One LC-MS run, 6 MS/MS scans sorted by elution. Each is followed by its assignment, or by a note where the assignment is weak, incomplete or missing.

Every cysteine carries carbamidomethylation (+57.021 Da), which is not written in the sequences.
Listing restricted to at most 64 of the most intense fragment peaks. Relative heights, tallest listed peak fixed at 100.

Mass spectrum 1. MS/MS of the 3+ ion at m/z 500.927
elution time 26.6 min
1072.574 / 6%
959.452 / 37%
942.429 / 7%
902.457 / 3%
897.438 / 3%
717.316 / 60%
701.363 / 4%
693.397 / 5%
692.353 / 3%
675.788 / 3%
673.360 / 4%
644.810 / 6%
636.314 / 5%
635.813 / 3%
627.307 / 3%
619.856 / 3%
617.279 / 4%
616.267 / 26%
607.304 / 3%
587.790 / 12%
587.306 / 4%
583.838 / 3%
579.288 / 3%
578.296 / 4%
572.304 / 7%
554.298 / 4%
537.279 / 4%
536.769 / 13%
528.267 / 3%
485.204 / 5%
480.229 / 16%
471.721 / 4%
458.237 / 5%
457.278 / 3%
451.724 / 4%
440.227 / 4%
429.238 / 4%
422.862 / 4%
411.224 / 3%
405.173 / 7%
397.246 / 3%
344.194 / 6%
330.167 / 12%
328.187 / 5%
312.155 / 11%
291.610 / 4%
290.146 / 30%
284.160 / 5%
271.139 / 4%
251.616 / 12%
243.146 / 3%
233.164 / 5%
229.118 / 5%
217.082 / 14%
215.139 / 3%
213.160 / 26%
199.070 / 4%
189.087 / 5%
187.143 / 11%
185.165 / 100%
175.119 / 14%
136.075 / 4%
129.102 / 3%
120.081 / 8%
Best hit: VIDTIK(gg)TNPDDR, probability 0.99
From protein: Thymidylate synthase (TYMS, P04818); Organism: Homo sapiens
Interpreted peaks: 175.119 y1, 185.165 a2, 187.143 TI-CO internal, 189.087 DT-CO internal, 199.070 DT-H2O internal, 213.160 b2, 215.139 TI internal, 217.082 DT internal, 229.118 ID internal, 251.616 y4(2+), 290.146 y2, 312.155 IDT-H2O internal, 328.187 b3, 330.167 IDT internal, 344.194 K(gg)T internal, 405.173 y3, 411.224 b4-H2O, 429.238 b4, 440.227 K(gg)TN-H2O internal, 457.278 TIK(gg) internal, 458.237 K(gg)TN internal, 471.721 y7-NH3(2+), 480.229 y7(2+), 485.204 y4-NH3, 536.769 y8(2+), 537.279 y8(2+) M+1, 572.304 DTIK(gg) internal, 578.296 y9-H2O(2+), 616.267 y5, 617.279 y5 M+1, 644.810 y10(2+), 692.353 y11-H2O(2+), 717.316 y6, 942.429 y7-NH3, 959.452 y7

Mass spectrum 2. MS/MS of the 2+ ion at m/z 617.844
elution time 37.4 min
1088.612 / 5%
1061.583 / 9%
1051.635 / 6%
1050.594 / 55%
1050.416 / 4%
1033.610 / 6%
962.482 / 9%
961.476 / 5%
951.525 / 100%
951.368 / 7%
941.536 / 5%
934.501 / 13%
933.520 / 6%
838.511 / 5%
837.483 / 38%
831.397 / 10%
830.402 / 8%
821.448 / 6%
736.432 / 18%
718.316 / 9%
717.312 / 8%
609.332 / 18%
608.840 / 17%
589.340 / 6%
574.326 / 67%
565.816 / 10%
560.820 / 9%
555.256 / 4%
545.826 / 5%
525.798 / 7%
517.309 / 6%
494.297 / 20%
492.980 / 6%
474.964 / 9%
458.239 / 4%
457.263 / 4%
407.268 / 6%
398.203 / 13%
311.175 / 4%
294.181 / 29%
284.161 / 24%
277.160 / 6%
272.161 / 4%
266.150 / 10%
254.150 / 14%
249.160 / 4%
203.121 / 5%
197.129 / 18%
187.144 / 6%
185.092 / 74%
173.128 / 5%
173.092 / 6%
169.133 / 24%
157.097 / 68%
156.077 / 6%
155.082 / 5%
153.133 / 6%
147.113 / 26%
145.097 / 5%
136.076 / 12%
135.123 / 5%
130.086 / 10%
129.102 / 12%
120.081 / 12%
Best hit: SPVNTK(gg)SLFK, probability 0.99
From protein: DNA-dependent protein kinase catalytic subunit (PRKDC, P78527); Organism: Homo sapiens
Interpreted peaks: 120.081 imm(F), 129.102 y1-H2O, 130.086 y1-NH3, 147.113 y1, 157.097 a2, 169.133 PV-CO internal, 185.092 b2, 197.129 PV internal, 266.150 b3-H2O, 284.161 b3, 294.181 y2, 311.175 PVN internal, 398.203 b4, 407.268 y3, 458.239 NTK(gg) internal, 494.297 y4, 525.798 y8(2+), 565.816 y9-NH3(2+), 574.326 y9(2+), 608.840 prec-H2O(2+), 609.332 prec-NH3(2+), 736.432 y5, 837.483 y6, 933.520 y7-H2O, 934.501 y7-NH3, 951.525 y7, 1050.594 y8

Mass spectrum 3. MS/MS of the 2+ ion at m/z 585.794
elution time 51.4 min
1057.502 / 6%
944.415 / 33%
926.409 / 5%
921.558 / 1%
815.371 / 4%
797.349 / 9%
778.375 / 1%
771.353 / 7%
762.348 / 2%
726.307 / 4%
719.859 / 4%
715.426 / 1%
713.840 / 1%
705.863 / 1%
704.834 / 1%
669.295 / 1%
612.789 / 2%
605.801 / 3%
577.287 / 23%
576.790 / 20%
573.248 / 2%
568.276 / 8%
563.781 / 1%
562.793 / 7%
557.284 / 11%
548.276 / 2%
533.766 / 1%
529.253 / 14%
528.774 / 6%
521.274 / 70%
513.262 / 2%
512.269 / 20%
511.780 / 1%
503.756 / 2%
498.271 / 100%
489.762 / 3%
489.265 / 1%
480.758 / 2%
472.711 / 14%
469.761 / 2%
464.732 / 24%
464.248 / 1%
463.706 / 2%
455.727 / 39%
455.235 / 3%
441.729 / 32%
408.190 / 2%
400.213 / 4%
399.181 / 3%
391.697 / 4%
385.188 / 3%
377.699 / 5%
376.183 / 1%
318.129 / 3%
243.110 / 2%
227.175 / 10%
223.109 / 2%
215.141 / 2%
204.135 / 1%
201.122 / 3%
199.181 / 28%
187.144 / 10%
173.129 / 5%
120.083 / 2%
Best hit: none found

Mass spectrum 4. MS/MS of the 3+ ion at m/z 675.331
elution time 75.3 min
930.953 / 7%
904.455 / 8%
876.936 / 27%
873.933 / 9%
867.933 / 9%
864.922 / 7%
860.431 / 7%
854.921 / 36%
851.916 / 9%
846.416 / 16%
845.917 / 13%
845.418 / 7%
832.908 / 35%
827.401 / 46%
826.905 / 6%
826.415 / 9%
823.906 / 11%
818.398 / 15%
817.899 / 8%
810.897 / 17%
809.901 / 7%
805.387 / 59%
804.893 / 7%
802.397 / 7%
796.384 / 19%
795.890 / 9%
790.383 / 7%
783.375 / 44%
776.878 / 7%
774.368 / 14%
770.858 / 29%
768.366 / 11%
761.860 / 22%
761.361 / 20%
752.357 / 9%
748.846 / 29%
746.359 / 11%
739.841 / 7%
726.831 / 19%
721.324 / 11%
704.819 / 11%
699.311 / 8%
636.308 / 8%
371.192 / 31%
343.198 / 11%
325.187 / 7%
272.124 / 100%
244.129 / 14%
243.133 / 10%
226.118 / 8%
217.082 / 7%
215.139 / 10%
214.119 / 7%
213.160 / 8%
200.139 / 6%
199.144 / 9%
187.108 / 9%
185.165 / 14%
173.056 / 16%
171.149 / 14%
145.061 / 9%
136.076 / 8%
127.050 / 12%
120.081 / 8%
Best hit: not identified

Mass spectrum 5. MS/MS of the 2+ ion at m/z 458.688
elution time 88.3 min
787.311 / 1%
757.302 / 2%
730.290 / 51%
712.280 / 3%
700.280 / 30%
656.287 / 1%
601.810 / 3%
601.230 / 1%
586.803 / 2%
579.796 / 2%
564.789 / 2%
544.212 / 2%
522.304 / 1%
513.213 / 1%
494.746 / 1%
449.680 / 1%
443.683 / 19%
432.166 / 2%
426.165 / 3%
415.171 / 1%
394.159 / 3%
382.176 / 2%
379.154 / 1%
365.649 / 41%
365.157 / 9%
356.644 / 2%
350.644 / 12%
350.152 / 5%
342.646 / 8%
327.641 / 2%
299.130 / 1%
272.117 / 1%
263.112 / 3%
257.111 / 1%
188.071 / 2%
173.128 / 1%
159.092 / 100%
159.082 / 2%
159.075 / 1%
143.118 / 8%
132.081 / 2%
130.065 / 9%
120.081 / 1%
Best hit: unidentified

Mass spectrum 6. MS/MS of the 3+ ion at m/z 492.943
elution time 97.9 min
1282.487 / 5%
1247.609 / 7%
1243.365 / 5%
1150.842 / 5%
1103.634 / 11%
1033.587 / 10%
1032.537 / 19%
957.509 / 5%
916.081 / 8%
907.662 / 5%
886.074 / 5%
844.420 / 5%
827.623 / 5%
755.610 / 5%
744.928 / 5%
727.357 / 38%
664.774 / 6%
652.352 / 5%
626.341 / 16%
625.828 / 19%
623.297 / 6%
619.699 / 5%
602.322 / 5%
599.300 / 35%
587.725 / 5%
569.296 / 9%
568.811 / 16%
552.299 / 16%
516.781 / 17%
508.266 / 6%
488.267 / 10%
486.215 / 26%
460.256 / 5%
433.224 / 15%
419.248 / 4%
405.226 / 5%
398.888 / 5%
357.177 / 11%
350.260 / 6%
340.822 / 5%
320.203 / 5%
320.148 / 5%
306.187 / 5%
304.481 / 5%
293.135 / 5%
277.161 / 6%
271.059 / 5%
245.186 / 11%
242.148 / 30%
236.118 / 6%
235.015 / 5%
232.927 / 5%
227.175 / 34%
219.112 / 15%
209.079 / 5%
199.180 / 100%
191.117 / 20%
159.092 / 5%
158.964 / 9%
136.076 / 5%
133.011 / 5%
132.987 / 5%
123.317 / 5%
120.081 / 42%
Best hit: no confident match

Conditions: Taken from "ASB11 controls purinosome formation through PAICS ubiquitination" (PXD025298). The sample material stems from Homo sapiens. Sample conditions: material: kidney cells; treatment: proteasome inhibitor MG132; dose: 1 mM; time: 16 hours; medium: SILAC DMEM with 10% dialyzed fetal bovine serum; extract: K-ε-GG ubiquitin remnant peptide enrichment; method: SILAC (heavy Arg10/Lys6 vs light), Orbitrap Elite; silac mix: ASB11 overexpression (heavy) vs empty vector (light). Digestion protease: trypsin. For these spectra the fragmentation method was HCD.